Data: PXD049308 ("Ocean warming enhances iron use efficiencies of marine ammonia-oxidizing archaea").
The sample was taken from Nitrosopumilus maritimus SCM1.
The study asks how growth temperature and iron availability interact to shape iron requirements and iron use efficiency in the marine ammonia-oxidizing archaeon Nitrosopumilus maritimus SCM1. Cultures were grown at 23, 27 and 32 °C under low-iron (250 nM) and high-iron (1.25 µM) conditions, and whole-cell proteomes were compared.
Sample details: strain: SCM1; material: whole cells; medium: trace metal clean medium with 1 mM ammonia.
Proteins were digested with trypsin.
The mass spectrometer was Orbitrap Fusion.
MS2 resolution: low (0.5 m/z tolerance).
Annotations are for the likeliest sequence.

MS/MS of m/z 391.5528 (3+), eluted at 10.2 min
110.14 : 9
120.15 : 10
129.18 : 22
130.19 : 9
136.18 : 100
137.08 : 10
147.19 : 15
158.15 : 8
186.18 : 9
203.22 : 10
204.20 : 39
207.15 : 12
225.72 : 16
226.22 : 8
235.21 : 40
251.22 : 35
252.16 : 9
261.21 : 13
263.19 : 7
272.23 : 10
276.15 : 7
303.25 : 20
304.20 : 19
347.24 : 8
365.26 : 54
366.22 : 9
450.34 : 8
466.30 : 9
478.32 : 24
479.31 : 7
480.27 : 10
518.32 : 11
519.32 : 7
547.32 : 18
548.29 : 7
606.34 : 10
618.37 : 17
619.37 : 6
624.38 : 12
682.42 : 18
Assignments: {"y1 +K": 147.19, "y2 +G": 204.20, "y3 +V": 303.25, "y4 +Y": 466.30, "y6 +GT": 624.38, "b2 +LH": 251.22, "b3 +N": 365.26, "b4 +I": 478.32, "b6 +AG": 606.34, "y1-H2O": 129.18, "y2-H2O": 186.18, "b3-H2O": 347.24, "a4": 450.34, "H immonium": 110.14, "Y immonium": 136.18, "b3 isotope": 366.22, "b4 isotope": 479.31}
Possible sequences:
1. LHNIAGTYVGK (0.99)
Mods: none
Monoisotopic mass: 1171.6350 Da
Error: +1.4 ppm
Matched intensity: 58%
Bond coverage: 9 of 10
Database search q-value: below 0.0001
Measured neutral mass: 1171.637 Da